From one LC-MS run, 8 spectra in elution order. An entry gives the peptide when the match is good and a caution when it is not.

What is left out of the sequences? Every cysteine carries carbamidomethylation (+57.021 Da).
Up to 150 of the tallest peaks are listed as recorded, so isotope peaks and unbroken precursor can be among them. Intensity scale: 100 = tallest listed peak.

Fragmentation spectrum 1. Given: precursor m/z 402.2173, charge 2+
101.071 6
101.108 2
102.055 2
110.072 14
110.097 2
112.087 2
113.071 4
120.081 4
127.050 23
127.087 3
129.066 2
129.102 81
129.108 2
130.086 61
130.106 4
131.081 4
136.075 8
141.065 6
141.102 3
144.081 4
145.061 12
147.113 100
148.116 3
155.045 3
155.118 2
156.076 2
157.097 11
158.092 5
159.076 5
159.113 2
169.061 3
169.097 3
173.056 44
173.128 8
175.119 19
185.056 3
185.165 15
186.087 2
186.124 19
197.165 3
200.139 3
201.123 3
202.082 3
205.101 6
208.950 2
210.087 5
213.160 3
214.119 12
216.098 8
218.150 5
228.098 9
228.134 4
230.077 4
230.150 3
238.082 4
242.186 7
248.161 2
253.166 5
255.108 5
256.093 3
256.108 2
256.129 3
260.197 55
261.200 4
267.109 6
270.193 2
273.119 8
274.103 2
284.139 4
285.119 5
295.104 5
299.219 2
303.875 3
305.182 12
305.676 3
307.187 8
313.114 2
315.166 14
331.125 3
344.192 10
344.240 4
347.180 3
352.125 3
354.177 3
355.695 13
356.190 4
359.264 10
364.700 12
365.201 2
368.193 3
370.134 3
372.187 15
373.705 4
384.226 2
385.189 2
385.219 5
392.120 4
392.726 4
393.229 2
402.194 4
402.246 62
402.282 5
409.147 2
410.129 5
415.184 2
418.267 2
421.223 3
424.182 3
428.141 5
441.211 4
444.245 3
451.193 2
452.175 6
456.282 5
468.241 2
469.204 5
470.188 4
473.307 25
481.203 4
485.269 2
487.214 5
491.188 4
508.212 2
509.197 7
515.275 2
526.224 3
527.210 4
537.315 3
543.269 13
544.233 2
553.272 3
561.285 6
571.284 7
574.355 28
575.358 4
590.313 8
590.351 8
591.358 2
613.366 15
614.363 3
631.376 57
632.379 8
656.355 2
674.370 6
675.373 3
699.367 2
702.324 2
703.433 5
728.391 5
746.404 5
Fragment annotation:
147.113 y1 +K
260.197 y2 +I
359.264 y3 +V
473.307 y4 +N
574.355 y5 +T
631.376 y6 +G
746.404 y7 +N(deam)
373.705 y7²⁺
173.056 b2 +GN(deam)
230.077 b3 +G
331.125 b4 +T
544.233 b6 +NV
129.102 y1-H2O
130.086 y1-NH3
242.186 y2-H2O
456.282 y4-NH3
613.366 y6-H2O
307.187 y6-H2O²⁺
728.391 y7-H2O
364.700 y7-H2O²⁺
155.045 b2-H2O
313.114 b4-H2O
428.141 b5-NH3
526.224 b6-H2O
527.210 b6-NH3
145.061 a2
202.082 a3
131.081 internal GT-CO
141.065 internal GT-H2O
159.076 internal GT
185.165 internal VI-CO
186.124 internal NV-CO
213.160 internal VI
214.119 internal NV
216.098 internal TN
255.108 internal GTN-H2O
256.093 internal N(deam)GT-H2O
273.119 internal GTN
274.103 internal N(deam)GT
315.166 internal TNV
372.187 internal GTNV
101.108 imm(K)
130.106 y1-H2O+i
148.116 y1+i
261.200 y2+i
365.201 y7-H2O²⁺+i
575.358 y5+i
632.379 y6+i
Best match: GN(deam)GTNVIK (99%)
Precursor error: +1.9 ppm; Organism: Homo sapiens

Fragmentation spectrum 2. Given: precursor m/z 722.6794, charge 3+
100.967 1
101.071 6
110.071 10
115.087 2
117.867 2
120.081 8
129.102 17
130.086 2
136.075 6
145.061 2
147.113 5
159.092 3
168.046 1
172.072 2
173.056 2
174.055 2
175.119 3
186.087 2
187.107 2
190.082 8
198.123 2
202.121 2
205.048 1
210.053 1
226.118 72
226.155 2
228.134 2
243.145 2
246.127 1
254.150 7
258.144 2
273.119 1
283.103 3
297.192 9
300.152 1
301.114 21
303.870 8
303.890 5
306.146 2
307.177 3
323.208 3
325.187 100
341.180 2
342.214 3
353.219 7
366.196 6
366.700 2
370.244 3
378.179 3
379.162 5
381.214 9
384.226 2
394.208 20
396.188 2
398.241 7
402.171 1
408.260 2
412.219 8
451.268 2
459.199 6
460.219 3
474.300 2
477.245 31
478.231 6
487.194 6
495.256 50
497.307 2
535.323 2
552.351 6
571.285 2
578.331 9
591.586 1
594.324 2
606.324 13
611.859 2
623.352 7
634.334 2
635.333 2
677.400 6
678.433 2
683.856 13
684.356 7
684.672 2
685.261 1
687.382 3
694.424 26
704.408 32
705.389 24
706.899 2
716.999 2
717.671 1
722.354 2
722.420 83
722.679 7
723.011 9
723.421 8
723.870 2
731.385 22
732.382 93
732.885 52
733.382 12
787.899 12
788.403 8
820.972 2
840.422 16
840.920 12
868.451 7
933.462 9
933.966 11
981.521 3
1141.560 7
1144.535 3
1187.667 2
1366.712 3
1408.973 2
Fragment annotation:
175.119 y1 +R
474.300 y4 +VIS
634.334 y5 +C
731.385 y6 +P
366.196 y6²⁺
868.451 y7 +H
981.521 y8 +L
1141.560 y9 +C
571.285 y9²⁺
635.333 y10²⁺ +K
1366.712 y11 +P
683.856 y11²⁺
732.382 y12²⁺ +P
840.422 y14²⁺ +SE
933.462 y15²⁺ +W
173.056 b2 +N(deam)G
301.114 b3 +Q
487.194 b4 +W
787.899 y13-H2O²⁺
283.103 b3-H2O
685.261 b6-H2O
145.061 a2
273.119 a3
459.199 a4
716.999 precursor-NH3³⁺
722.679 precursor³⁺
323.208 internal PPK
460.219 internal CVIS
733.382 internal PPKCLH
101.071 imm(Q)
110.071 imm(H)
159.092 imm(W)
366.700 y6²⁺+i
684.356 y11²⁺+i
723.011 precursor³⁺+i
732.885 y12²⁺+i
788.403 y13-H2O²⁺+i
840.920 y14²⁺+i
933.966 y15²⁺+i
Best match: N(deam)GQWSEPPKCLHPCVISR (95%)
Precursor error: +0.8 ppm

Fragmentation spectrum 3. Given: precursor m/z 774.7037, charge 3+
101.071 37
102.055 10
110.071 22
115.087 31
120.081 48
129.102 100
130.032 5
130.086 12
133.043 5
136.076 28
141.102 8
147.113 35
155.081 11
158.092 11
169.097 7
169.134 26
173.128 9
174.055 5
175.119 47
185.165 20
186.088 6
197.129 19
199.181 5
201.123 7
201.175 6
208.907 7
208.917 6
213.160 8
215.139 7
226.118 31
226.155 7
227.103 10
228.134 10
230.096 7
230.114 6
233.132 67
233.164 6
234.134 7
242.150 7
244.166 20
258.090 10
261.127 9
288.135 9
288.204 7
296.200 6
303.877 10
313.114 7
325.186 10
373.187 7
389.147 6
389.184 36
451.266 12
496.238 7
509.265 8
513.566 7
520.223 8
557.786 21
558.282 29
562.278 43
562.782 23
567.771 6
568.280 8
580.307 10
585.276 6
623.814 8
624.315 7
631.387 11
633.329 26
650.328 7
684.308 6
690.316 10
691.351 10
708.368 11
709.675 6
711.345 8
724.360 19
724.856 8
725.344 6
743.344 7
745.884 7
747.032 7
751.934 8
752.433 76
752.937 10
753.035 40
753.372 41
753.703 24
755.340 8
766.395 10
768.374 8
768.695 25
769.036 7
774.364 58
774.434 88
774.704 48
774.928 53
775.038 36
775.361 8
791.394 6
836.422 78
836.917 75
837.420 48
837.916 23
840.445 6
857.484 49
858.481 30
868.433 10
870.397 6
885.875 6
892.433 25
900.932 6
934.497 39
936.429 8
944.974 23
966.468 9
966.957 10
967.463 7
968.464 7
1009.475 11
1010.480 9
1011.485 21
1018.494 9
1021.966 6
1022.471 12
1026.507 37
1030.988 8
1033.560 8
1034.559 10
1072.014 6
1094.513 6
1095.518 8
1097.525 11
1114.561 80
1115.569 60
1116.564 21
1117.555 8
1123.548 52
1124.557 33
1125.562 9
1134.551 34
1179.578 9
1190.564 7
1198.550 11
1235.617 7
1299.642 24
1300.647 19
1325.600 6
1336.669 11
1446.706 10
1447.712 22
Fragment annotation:
147.113 y1 +K
631.387 y5
857.484 y7 +PE
509.265 y8²⁺ +C
1114.561 y9 +P
557.786 y9²⁺
1299.642 y12 +GGA
650.328 y12²⁺
1446.706 y13 +F
836.422 y15²⁺ +PQ
900.932 y16²⁺ +E
966.468 y17²⁺ +M
261.127 b2 +M(ox)I
389.184 b3 +Q
520.223 b4 +M
129.102 y1-H2O
130.086 y1-NH3
840.445 y7-NH3
1097.525 y9-NH3
892.433 y16-NH3²⁺
1021.966 y18-NH3²⁺
197.129 b2-CH4SO
325.186 b3-CH4SO
233.132 a2
186.088 internal GGA
226.118 internal GAP
373.187 internal IQM
389.147 internal QME
101.071 imm(Q)
102.055 imm(E)
120.081 imm(F)
133.043 imm(C(cam))
234.134 a2+i
836.917 y15²⁺+i
837.420 y15²⁺+2i
837.916 y15²⁺+3i
858.481 y7+i
1022.471 y18-NH3²⁺+i
1115.569 y9+i
1116.564 y9+2i
1300.647 y12+i
1447.712 y13+i
Best match: M(ox)IQMEPQFGGAPCPETVQRK selected as M+2 (95%)
Organism: Homo sapiens

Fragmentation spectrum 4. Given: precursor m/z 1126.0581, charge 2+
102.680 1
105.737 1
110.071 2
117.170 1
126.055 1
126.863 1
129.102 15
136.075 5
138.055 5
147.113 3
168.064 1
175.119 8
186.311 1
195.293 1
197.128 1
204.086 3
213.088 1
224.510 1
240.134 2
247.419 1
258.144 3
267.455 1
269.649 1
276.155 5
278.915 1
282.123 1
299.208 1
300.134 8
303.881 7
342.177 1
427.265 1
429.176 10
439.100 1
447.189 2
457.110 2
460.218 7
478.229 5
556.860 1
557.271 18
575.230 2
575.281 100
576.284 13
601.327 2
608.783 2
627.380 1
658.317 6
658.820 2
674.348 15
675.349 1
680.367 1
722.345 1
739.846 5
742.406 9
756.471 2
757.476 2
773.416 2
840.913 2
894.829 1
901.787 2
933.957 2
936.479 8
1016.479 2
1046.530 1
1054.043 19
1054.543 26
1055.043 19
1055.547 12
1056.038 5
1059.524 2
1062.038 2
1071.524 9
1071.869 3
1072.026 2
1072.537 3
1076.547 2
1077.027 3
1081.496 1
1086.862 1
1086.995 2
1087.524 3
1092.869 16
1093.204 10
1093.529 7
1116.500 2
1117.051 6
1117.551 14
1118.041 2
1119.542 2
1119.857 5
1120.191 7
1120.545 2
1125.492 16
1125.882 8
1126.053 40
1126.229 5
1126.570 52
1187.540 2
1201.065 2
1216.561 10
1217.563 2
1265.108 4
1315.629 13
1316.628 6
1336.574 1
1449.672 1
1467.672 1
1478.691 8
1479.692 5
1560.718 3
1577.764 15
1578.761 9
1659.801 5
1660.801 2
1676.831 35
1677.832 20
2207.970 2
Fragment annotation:
147.113 y1 +K
276.155 y2 +E
478.229 y3 +W(ox)
575.281 y4 +P
674.348 y5 +V
773.416 y6 +V
936.479 y7 +Y
299.208 b3 +KLG
427.265 b4 +Q
627.380 b6 +SL
742.406 b7 +D
1016.479 b9 +CN
1087.524 b10 +A
1216.561 b11 +E
608.783 b11²⁺
1315.629 b12 +V
658.317 b12²⁺
1478.691 b13 +Y
739.846 b13²⁺
1577.764 b14 +V
1676.831 b15 +V
129.102 y1-H2O
258.144 y2-H2O
460.218 y3-H2O
557.271 y4-H2O
1659.801 b15-NH3
1059.524 a10
1117.051 precursor-H2O²⁺
1117.551 precursor-NH3²⁺
1126.053 precursor²⁺
197.128 internal VP
300.134 internal PW(ox)
429.176 internal PW(ox)E
136.075 imm(Y)
576.284 y4+i
658.820 b12²⁺+i
675.349 y5+i
1217.563 b11+i
1316.628 b12+i
1479.692 b13+i
1578.761 b14+i
1660.801 b15-NH3+i
1677.832 b15+i
Best match: KLGQSLDCNAEVYVVPW(ox)EK (75%); something else (25%)

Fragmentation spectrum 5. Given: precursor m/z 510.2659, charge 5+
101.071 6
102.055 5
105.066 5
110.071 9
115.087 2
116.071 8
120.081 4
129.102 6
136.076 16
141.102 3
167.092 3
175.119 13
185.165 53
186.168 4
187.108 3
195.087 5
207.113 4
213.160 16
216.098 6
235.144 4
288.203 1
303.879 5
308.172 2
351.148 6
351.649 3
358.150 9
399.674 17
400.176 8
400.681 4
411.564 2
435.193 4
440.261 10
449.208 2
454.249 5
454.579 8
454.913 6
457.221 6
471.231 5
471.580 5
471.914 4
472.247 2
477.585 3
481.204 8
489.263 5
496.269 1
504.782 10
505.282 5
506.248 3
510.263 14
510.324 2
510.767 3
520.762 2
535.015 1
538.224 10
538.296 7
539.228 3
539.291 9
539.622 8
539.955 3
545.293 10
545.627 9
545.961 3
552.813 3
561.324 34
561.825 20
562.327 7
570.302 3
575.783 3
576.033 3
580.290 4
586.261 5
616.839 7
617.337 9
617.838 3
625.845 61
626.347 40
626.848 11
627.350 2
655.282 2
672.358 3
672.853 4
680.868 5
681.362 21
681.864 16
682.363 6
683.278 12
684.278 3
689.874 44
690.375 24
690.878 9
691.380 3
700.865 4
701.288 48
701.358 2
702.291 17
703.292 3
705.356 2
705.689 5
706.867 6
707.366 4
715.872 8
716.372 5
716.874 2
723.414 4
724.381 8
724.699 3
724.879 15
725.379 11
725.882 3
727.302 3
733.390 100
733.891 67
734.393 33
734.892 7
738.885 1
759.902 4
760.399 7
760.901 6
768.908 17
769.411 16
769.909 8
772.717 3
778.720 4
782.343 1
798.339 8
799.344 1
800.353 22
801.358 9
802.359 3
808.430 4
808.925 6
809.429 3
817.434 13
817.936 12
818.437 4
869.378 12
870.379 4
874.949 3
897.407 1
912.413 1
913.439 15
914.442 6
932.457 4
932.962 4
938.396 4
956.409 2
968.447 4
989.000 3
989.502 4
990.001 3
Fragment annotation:
175.119 y1 +R
288.203 y2 +L
538.296 y4 +SY
723.414 y6 +GK
440.261 y7²⁺ +R
504.782 y8²⁺ +E
561.324 y9²⁺ +I
625.845 y10²⁺ +E
689.874 y11²⁺ +Q
733.390 y12²⁺ +S
489.263 y12³⁺
768.908 y13²⁺ +A
817.434 y14²⁺ +P
545.293 y14³⁺
874.949 y15²⁺ +D
932.457 y16²⁺ +D
989.000 y17²⁺ +L
705.356 y18³⁺ +H
778.720 y20³⁺ +YG
213.160 b2 +IV
570.302 b5 +YGH
913.439 b8 +LDD
457.221 b8²⁺
496.269 y8-NH3²⁺
552.813 y9-NH3²⁺
616.839 y10-H2O²⁺
617.337 y10-NH3²⁺
680.868 y11-H2O²⁺
681.362 y11-NH3²⁺
724.381 y12-H2O²⁺
724.879 y12-NH3²⁺
759.902 y13-H2O²⁺
760.399 y13-NH3²⁺
808.430 y14-H2O²⁺
808.925 y14-NH3²⁺
575.783 b11-H2O²⁺
185.165 a2
167.092 internal GH-CO
195.087 internal GH
216.098 internal SQ
308.172 internal GHL
358.150 internal YGH
471.231 internal YGHL
481.204 internal HLDD
101.071 imm(Q)
102.055 imm(E)
110.071 imm(H)
136.076 imm(Y)
186.168 a2+i
505.282 y8²⁺+i
545.627 y14³⁺+i
545.961 y14³⁺+2i
561.825 y9²⁺+i
562.327 y9²⁺+2i
617.838 y10-NH3²⁺+i
626.347 y10²⁺+i
626.848 y10²⁺+2i
627.350 y10²⁺+3i
681.864 y11-NH3²⁺+i
682.363 y11-NH3²⁺+2i
690.375 y11²⁺+i
690.878 y11²⁺+2i
691.380 y11²⁺+3i
705.689 y18³⁺+i
725.379 y12-NH3²⁺+i
725.882 y12-NH3²⁺+2i
733.891 y12²⁺+i
734.393 y12²⁺+2i
734.892 y12²⁺+3i
760.901 y13-NH3²⁺+i
769.411 y13²⁺+i
769.909 y13²⁺+2i
809.429 y14-NH3²⁺+i
817.936 y14²⁺+i
818.437 y14²⁺+2i
914.442 b8+i
932.962 y16²⁺+i
989.502 y17²⁺+i
990.001 y17²⁺+2i
Best match: IVYGHLDDPASQEIERGKSYLR selected as M+1 (99%)
Organism: Homo sapiens

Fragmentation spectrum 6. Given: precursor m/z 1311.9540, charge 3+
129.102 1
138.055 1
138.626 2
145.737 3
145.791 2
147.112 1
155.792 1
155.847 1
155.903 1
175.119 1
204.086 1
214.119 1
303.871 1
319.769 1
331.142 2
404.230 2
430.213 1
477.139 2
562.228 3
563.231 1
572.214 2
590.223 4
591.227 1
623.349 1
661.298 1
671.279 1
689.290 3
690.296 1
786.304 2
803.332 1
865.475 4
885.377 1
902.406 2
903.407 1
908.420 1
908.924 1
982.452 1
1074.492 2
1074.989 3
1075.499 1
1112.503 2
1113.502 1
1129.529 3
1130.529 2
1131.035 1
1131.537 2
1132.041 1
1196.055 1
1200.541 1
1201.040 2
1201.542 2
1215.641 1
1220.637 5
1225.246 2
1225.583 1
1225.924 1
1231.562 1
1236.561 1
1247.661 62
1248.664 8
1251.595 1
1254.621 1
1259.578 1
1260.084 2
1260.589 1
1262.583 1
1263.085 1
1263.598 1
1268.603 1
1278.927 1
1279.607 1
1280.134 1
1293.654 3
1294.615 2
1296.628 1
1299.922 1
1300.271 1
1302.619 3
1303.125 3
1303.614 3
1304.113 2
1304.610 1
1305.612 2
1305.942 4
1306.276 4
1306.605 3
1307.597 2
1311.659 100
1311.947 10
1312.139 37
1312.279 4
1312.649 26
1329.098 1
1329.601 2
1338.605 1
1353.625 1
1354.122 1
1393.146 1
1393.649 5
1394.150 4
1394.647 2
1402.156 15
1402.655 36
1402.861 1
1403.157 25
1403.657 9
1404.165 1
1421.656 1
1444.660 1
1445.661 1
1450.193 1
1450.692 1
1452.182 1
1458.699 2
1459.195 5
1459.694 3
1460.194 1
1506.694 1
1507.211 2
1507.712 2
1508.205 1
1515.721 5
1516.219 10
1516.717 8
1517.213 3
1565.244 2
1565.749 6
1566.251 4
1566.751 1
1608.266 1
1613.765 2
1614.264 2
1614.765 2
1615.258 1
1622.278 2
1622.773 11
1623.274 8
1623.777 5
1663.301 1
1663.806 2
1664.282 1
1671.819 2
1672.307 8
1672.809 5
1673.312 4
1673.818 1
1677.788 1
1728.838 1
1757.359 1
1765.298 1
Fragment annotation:
147.112 y1 +K
404.230 y3 +AW
1444.660 y14
908.420 y18²⁺
1074.492 y22²⁺
1259.578 y26²⁺
1353.625 y28²⁺ +TS
1402.156 y29²⁺ +P
1458.699 y30²⁺ +I
1515.721 y31²⁺ +N
1565.244 y32²⁺ +V
1622.278 y33²⁺ +N
1671.819 y34²⁺ +V
477.139 b5
590.223 b6 +I
689.290 b7 +V
803.332 b8 +N
902.406 b9 +V
1129.529 b11 +NI
129.102 y1-H2O
1393.146 y29-H2O²⁺
1393.649 y29-NH3²⁺
1450.193 y30-NH3²⁺
1506.694 y31-H2O²⁺
1507.211 y31-NH3²⁺
1613.765 y33-NH3²⁺
1663.301 y34-NH3²⁺
572.214 b6-H2O
671.279 b7-H2O
786.304 b8-NH3
885.377 b9-NH3
1112.503 b11-NH3
562.228 a6
661.298 a7
1305.612 precursor-NH3³⁺
331.142 internal CGI
430.213 internal CGIV
563.231 a6+i
591.227 b6+i
690.296 b7+i
903.407 b9+i
908.924 y18²⁺+i
1074.989 y22²⁺+i
1075.499 y22²⁺+2i
1113.502 b11-NH3+i
1130.529 b11+i
1131.537 b11+2i
1260.084 y26²⁺+i
1260.589 y26²⁺+2i
1305.942 precursor-NH3³⁺+i
1306.276 precursor-NH3³⁺+2i
1306.605 precursor-NH3³⁺+3i
1354.122 y28²⁺+i
1394.150 y29-NH3²⁺+i
1394.647 y29-NH3²⁺+2i
1402.655 y29²⁺+i
1403.157 y29²⁺+2i
1403.657 y29²⁺+3i
1445.661 y14+i
1450.692 y30-NH3²⁺+i
1459.195 y30²⁺+i
1459.694 y30²⁺+2i
1460.194 y30²⁺+3i
1507.712 y31-NH3²⁺+i
1508.205 y31-NH3²⁺+2i
1516.219 y31²⁺+i
1516.717 y31²⁺+2i
1517.213 y31²⁺+3i
1565.749 y32²⁺+i
1566.251 y32²⁺+2i
1566.751 y32²⁺+3i
1614.264 y33-NH3²⁺+i
1614.765 y33-NH3²⁺+2i
1615.258 y33-NH3²⁺+3i
1622.773 y33²⁺+i
1623.274 y33²⁺+2i
1623.777 y33²⁺+3i
1663.806 y34-NH3²⁺+i
1672.307 y34²⁺+i
1672.809 y34²⁺+2i
1673.312 y34²⁺+3i
Best match: GSDCGIVNVNIPTSGAEIGGAFGGEKHTGGGRESGSDAWK selected as M+2 (65%); GSDCGIVNVN(deam)IPTSGAEIGGAFGGEKHTGGGRESGSDAWK selected as M+1 (25%)
Organism: Homo sapiens

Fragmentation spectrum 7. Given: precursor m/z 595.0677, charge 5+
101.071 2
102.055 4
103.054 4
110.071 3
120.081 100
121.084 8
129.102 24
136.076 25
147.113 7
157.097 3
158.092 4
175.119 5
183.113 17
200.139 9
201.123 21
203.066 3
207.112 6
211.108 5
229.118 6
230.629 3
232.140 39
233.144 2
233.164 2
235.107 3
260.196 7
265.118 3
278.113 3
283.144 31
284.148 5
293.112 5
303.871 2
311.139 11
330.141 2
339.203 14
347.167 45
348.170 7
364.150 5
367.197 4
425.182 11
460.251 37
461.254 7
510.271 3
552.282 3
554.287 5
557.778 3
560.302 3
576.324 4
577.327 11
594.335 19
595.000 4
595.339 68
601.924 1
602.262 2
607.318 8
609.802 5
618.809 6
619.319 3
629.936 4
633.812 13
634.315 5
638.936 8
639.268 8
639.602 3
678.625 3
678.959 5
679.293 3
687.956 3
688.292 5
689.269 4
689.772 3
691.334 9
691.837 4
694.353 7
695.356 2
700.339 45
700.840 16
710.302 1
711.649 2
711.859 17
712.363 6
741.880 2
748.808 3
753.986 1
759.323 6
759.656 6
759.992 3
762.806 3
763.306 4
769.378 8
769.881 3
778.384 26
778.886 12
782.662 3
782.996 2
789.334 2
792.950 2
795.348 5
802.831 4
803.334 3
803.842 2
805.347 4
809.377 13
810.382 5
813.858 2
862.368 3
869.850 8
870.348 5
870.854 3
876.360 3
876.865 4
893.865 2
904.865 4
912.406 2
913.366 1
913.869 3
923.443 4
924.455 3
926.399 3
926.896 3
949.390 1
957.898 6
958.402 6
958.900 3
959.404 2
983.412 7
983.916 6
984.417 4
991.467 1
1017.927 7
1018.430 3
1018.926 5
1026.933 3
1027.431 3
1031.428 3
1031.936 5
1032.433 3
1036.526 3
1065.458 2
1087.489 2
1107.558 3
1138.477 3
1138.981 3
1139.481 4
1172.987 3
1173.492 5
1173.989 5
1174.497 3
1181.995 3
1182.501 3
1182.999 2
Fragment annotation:
175.119 y1 +R
232.140 y2 +G
347.167 y3 +D
460.251 y4 +L
230.629 y4²⁺
607.318 y5 +F
694.353 y6 +S
809.377 y7 +D
311.139 b2 +FY
425.182 b3 +N
813.858 b14²⁺
893.865 b15²⁺ +C
957.898 b16²⁺ +Q
638.936 b16³⁺
1031.428 b17²⁺ +F
687.956 b17³⁺
1138.477 b19²⁺ +VD
759.323 b19³⁺
1181.995 b20²⁺ +S
158.092 y1-NH3
330.141 y3-NH3
805.347 b14-NH3²⁺
949.390 b16-NH3²⁺
1172.987 b20-H2O²⁺
283.144 a2
201.123 internal LD-CO
203.066 internal DS
207.112 internal SF-CO
229.118 internal LD
235.107 internal SF
278.113 internal YN
101.071 imm(Q)
102.055 imm(E)
110.071 imm(H)
120.081 imm(F)
136.076 imm(Y)
121.084 imm(F)+i
233.144 y2+i
284.148 a2+i
348.170 y3+i
461.254 y4+i
639.268 b16³⁺+i
639.602 b16³⁺+2i
688.292 b17³⁺+i
695.356 y6+i
759.656 b19³⁺+i
759.992 b19³⁺+2i
810.382 y7+i
958.402 b16²⁺+i
958.900 b16²⁺+2i
959.404 b16²⁺+3i
1031.936 b17²⁺+i
1032.433 b17²⁺+2i
1138.981 b19²⁺+i
1139.481 b19²⁺+2i
1173.492 b20-H2O²⁺+i
1173.989 b20-H2O²⁺+2i
1174.497 b20-H2O²⁺+3i
1182.501 b20²⁺+i
1182.999 b20²⁺+2i
Best match: FYNIGDQRGHGEDHCQFVDSFLDGR selected as M+2 (99%)
Organism: Homo sapiens

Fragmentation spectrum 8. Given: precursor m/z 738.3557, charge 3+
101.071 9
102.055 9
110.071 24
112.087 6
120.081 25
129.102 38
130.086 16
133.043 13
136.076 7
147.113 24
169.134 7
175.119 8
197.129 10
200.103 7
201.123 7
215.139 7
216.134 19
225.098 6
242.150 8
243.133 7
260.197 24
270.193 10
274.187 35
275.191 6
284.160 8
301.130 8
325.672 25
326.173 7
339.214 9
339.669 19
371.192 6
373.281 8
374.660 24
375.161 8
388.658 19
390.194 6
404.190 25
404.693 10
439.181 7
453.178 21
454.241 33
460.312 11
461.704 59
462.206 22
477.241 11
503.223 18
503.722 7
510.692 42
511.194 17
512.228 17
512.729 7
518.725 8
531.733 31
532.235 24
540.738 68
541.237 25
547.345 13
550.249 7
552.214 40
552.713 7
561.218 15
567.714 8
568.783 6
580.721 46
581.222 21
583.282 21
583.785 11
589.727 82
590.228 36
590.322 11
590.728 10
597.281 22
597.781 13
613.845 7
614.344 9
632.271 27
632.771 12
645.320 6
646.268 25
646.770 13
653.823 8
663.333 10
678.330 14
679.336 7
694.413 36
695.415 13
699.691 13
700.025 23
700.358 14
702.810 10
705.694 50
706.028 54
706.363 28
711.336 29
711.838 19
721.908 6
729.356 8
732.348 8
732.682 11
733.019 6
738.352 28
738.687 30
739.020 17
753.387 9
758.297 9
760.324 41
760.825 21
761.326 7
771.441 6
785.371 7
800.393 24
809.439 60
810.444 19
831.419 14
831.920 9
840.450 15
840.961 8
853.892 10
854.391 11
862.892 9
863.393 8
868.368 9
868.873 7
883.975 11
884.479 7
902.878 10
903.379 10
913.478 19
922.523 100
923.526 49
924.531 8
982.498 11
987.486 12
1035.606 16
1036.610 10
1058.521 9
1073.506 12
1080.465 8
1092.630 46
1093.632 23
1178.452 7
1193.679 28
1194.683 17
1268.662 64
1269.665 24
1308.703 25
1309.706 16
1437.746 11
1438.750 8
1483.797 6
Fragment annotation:
147.113 y1 +K
260.197 y2 +L
373.281 y3 +L
460.312 y4 +S
547.345 y5 +S
694.413 y6 +F
809.439 y7 +D
922.523 y8 +L
1035.606 y9 +I
1092.630 y10 +G
1193.679 y11 +T
1308.703 y12 +D
1437.746 y13 +E
831.419 y15²⁺ +SH
270.193 b2 +RI
552.214 b4 +S(ph)D
388.658 b6²⁺ +SH
453.178 b7²⁺ +E
510.692 b8²⁺ +D
561.218 b9²⁺ +T
1178.452 b10 +G
589.727 b10²⁺
646.268 b11²⁺ +I
702.810 b12²⁺ +L
760.324 b13²⁺ +D
129.102 y1-H2O
130.086 y1-NH3
339.214 b3-H3PO4
454.241 b4-H3PO4
678.330 b6-H3PO4
758.297 b6-H2O
339.669 b6-H3PO4²⁺
404.190 b7-H3PO4²⁺
461.704 b8-H3PO4²⁺
512.228 b9-H3PO4²⁺
1080.465 b10-H3PO4
540.738 b10-H3PO4²⁺
580.721 b10-H2O²⁺
597.281 b11-H3PO4²⁺
653.823 b12-H3PO4²⁺
711.336 b13-H3PO4²⁺
868.368 b15-H2O²⁺
705.694 precursor-H3PO4³⁺
732.348 precursor-H2O³⁺
738.352 precursor³⁺
201.123 internal SL
225.098 internal SH
102.055 imm(E)
110.071 imm(H)
112.087 imm(R-NH3)
120.081 imm(F)
404.693 b7-H3PO4²⁺+i
462.206 b8-H3PO4²⁺+i
511.194 b8²⁺+i
512.729 b9-H3PO4²⁺+i
541.237 b10-H3PO4²⁺+i
581.222 b10-H2O²⁺+i
590.228 b10²⁺+i
590.728 b10²⁺+2i
597.781 b11-H3PO4²⁺+i
646.770 b11²⁺+i
679.336 b6-H3PO4+i
695.415 y6+i
706.028 precursor-H3PO4³⁺+i
706.363 precursor-H3PO4³⁺+2i
711.838 b13-H3PO4²⁺+i
732.682 precursor-H2O³⁺+i
733.019 precursor-H2O³⁺+2i
738.687 precursor³⁺+i
739.020 precursor³⁺+2i
760.825 b13²⁺+i
761.326 b13²⁺+2i
810.444 y7+i
831.920 y15²⁺+i
868.873 b15-H2O²⁺+i
923.526 y8+i
924.531 y8+2i
1036.610 y9+i
1093.632 y10+i
1194.683 y11+i
1309.706 y12+i
1438.750 y13+i
Best match: RIS(ph)DSHEDTGILDFSSLLK (95%)
Precursor error: +1.8 ppm; Organism: Homo sapiens

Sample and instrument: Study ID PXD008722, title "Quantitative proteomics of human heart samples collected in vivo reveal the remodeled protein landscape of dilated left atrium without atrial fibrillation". The sample was prepared from Homo sapiens. The sample: material: right atrium biopsy; clinical group: mitral valve regurgitation; fraction: 8. Protease: trypsin. Fragmentation: HCD; instrument: Q Exactive.